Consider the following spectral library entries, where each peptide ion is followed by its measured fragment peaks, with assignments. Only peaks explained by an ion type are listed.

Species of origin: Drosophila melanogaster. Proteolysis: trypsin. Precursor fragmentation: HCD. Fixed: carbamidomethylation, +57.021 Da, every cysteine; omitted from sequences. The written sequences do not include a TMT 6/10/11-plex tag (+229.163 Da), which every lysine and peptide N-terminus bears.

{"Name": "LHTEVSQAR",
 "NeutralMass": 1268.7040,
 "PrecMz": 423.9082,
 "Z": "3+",
 "data": [[110.072, 1000, "imm(H)"], [112.087, 49, "imm(R-NH3)"], [158.093, 131, "y1-NH3"], [175.119, 269, "y1"], [203.103, 100, "TE-CO internal"], [213.088, 24, "TE-H2O internal"], [216.098, 98, "SQ internal"], [229.130, 80, "y2-NH3"], [230.171, 366, "intact tag"], [231.098, 77, "TE internal"], [239.114, 28, "HT internal"], [240.661, 323, "b2²⁺"], [246.157, 75, "y2"], [282.179, 295, "b3-H2O²⁺"], [287.136, 31, "SQA internal"], [291.185, 138, "b3²⁺"], [315.166, 26, "VSQ internal"], [315.260, 235, "a1"], [343.255, 529, "b1"], [346.701, 84, "b4-H2O²⁺"], [355.706, 43, "b4²⁺"], [357.189, 56, "y3-NH3"], [374.216, 63, "y3"], [417.905, 26, "p-H2O³⁺"], [444.221, 40, "y4-NH3"], [452.320, 106, "a2"], [461.248, 422, "y4"], [480.314, 268, "b2"], [560.317, 309, "y5"], [563.351, 31, "b3-H2O"], [581.362, 37, "b3"], [671.349, 70, "y6-H2O"], [689.359, 146, "y6"], [710.404, 44, "b4"], [790.406, 56, "y7"]]}
Probability: 99%

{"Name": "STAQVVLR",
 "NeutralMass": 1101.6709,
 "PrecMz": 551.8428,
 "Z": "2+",
 "data": [[101.071, 145, "imm(Q)"], [112.087, 94, "imm(R-NH3)"], [158.092, 194, "y1-NH3"], [171.150, 30, "VV-CO internal"], [173.092, 70, "TA internal"], [175.119, 886, "y1"], [185.165, 66, "VL-CO internal"], [199.144, 43, "VV internal"], [200.103, 136, "AQ internal"], [200.139, 57, "QV-CO internal"], [213.160, 47, "VL internal"], [228.134, 56, "QV internal"], [230.170, 444, "intact tag"], [271.177, 172, "y2-NH3"], [288.203, 100, "y2"], [299.171, 78, "AQV internal"], [301.151, 126, "TAQ internal"], [317.202, 121, "b1"], [370.245, 54, "y3-NH3"], [387.272, 49, "y3"], [400.219, 47, "TAQV internal"], [400.240, 36, "b2-H2O"], [418.250, 146, "b2"], [461.293, 96, "a3"], [471.277, 44, "b3-H2O"], [486.340, 59, "y4"], [489.287, 508, "b3"], [589.352, 186, "a4"], [617.346, 1000, "b4"], [685.435, 51, "y6"], [688.420, 112, "a5"], [716.415, 378, "b5"], [786.484, 83, "y7"], [815.484, 80, "b6"]]}
Probability: 99%

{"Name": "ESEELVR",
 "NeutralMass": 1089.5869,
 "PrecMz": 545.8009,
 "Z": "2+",
 "data": [[102.055, 232, "imm(E)"], [112.087, 132, "imm(R-NH3)"], [158.092, 333, "y1-NH3"], [175.119, 1000, "y1"], [230.170, 690, "intact tag"], [257.161, 117, "y2-NH3"], [274.188, 63, "y2"], [328.114, 66, "SEE-H2O internal"], [331.217, 159, "a1"], [346.124, 197, "SEE internal"], [359.212, 417, "b1"], [387.271, 156, "y3"], [446.244, 91, "b2"], [459.209, 73, "SEEL internal"], [516.314, 83, "y4"], [575.288, 370, "b3"], [676.336, 287, "a4"], [704.331, 621, "b4"], [732.388, 110, "y6"], [789.420, 75, "a5"], [817.418, 111, "b5"]]}
Probability: 99%

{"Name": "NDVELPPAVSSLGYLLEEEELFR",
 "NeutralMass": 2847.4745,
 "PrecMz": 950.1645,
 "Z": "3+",
 "data": [[120.081, 133, "imm(F)"], [136.076, 130, "imm(Y)"], [158.093, 35, "y1-NH3"], [171.113, 29, "AV internal"], [175.119, 164, "y1"], [195.113, 38, "PP internal"], [201.124, 31, "SL internal"], [215.140, 40, "EL-CO internal"], [221.092, 35, "GY internal"], [230.170, 116, "intact tag"], [243.134, 43, "EL internal"], [259.093, 29, "EE internal"], [266.151, 242, "PPA internal"], [322.188, 28, "y2"], [334.177, 41, "LGY internal"], [365.219, 120, "PPAV internal"], [388.135, 32, "EEE internal"], [435.273, 75, "y3"], [452.251, 53, "PPAVS internal"], [459.242, 99, "b2"], [558.310, 63, "b3"], [564.315, 76, "y4"], [659.360, 63, "a4"], [687.353, 512, "b4"], [693.355, 56, "y5"], [772.443, 95, "a5"], [782.427, 68, "b5-H2O"], [800.437, 1000, "b5"], [822.402, 95, "y6"], [897.490, 34, "b6"], [933.433, 39, "y7-H2O"], [1064.528, 251, "y8"], [1065.589, 102, "b8"], [1164.649, 33, "b9"], [1177.606, 126, "y9"], [1340.673, 79, "y10"], [1397.700, 185, "y11"], [1510.781, 59, "y12"], [1684.842, 40, "y14"]]}
Probability: 99%

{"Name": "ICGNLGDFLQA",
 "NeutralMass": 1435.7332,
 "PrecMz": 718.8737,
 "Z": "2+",
 "data": [[101.071, 83, "imm(Q)"], [120.081, 1000, "imm(F)"], [200.103, 542, "y2-H2O"], [201.087, 317, "y2-NH3"], [218.114, 63, "y2"], [230.170, 554, "intact tag"], [315.259, 249, "a1"], [332.103, 89, "CGN internal"], [343.254, 328, "b1"], [475.291, 79, "a2"], [503.285, 206, "b2"], [560.306, 94, "b3"], [646.355, 155, "a4"], [674.350, 571, "b4"], [959.482, 822, "b7"]]}
Probability: 99%